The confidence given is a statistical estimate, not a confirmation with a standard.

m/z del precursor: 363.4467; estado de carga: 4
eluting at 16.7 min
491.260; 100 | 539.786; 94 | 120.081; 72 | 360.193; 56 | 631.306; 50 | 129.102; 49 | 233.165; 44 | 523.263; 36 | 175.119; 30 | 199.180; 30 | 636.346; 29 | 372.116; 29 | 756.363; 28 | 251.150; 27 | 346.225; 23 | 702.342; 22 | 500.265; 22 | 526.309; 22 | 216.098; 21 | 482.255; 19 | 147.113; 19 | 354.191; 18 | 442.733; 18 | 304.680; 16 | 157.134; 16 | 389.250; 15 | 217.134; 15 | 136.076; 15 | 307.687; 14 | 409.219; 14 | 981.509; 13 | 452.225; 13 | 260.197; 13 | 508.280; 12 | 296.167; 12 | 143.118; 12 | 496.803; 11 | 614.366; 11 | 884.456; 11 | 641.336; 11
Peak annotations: y1 = 147.113; y2 = 260.197; y4 = 500.265; y5 = 631.306; y6 = 702.342; b4 = 409.219; b6 = 636.346; y1-H2O = 129.102; y4-H2O = 482.255; a2 = 157.134
What it could be:
1. LASHLNLAMCHLK (secure, 99%)
Bond coverage: 7 of 12; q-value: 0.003; Source protein: Peptidyl-prolyl cis-trans isomerase FKBP4 (Fkbp4, P30416); Protein positions: 319-331; Organism: Mus musculus; Neutral mass: 1449.758 Da

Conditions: Organism(s): Mus musculus. The sample: material: chromatoid body from testis; genotype: control (Smg6 floxed, Ngn3-Cre negative); extract: DDX4 immunoprecipitation (chromatoid body isolation). Proteolysis was carried out with trypsin. Spectra were recorded on LTQ Orbitrap Elite using HCD fragmentation.